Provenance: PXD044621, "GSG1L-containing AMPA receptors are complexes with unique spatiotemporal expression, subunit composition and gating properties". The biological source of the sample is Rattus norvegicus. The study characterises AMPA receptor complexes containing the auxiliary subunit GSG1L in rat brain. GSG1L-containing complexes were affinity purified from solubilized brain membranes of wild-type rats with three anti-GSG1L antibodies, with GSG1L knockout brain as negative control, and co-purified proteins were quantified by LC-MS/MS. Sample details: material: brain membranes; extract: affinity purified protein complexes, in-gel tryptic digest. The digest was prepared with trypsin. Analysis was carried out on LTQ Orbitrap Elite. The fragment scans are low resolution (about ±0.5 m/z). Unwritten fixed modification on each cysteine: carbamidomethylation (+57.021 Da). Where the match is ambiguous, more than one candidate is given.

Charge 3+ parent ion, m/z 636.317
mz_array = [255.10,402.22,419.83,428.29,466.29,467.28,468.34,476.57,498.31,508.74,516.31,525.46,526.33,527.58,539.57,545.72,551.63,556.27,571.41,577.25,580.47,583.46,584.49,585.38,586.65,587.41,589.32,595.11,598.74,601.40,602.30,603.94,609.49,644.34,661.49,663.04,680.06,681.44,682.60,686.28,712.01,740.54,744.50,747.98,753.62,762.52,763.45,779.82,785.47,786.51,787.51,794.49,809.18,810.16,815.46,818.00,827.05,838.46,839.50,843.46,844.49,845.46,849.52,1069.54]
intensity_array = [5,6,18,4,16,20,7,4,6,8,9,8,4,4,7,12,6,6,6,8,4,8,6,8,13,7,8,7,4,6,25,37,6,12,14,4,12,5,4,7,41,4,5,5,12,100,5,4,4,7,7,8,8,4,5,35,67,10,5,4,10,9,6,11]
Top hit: (fo)-LLETTDRPDGHQNNLR - 0.70
Precursor neutral mass: 1905.929 Da
Fragment annotation: 402.22 [y3 +NLR]; 516.31 [y4 +N]; 644.34 [y5 +Q]; 838.46 [y7 +GH]; 419.83 [y7(2+)]; 603.94 [y10(2+) +RPD]; 661.49 [y11(2+) +D]; 712.01 [y12(2+) +T]; 762.52 [y13(2+) +T]; 827.05 [y14(2+) +E]; 589.32 [y15(3+) +L]; 255.10 [b2 +(fo)-LL]; 1069.54 [b9]; 498.31 [y4-H2O]; 818.00 [y14-H2O(2+)]; 467.28 [b4-H2O]; 753.62 [b13(2+) or y13-H2O(2+)]; 468.34 [b4-H2O 13C]